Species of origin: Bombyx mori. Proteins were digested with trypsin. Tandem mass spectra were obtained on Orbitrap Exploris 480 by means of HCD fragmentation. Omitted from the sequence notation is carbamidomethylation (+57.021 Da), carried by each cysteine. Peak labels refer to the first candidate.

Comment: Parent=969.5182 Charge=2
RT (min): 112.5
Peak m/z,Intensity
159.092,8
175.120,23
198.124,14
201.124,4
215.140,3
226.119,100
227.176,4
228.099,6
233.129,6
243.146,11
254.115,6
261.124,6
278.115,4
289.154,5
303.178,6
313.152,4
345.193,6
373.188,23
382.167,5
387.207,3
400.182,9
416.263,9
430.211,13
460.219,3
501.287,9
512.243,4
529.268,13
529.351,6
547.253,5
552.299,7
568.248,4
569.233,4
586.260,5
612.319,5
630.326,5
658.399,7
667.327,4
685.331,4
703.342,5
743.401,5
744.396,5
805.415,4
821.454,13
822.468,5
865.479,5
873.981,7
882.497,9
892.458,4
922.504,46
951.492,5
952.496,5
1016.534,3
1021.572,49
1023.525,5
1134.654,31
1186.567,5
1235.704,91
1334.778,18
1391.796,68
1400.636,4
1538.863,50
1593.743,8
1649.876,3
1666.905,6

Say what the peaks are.
175.120 y1
198.124 int PQ-CO
201.124 int VT
215.140 int TL
226.119 int PQ
227.176 int IL
254.115 b3-H2O
303.178 y2
313.152 int SPQ
373.188 int PQF
400.182 b4
416.263 y3
430.211 int PQFG
460.219 int SPQF
529.351 y4
547.253 b5
586.260 b6-H2O
630.326 int PQFGVT
658.399 y5
685.331 b7-H2O
703.342 b7
821.454 y6
873.981 y15-NH3++
882.497 y15++
922.504 y7
1016.534 b10
1021.572 y8
1134.654 y9
1235.704 y10
1334.778 y11
1391.796 y12
1538.863 y13
1666.905 y14

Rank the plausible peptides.
SSPQFGVTLVTYEILQR
ID confidence: 0.99

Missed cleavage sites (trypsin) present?
Count: 0.

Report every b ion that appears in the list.
b4, b5, b7 and b10.

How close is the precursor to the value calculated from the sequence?
The deviation from the calculated m/z of 969.5202 is -2.1 ppm.

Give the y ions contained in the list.
y1, y2, y3, y4, y5, y6, y7, y8, y9, y10, y11, y12, y13, y14 and y15.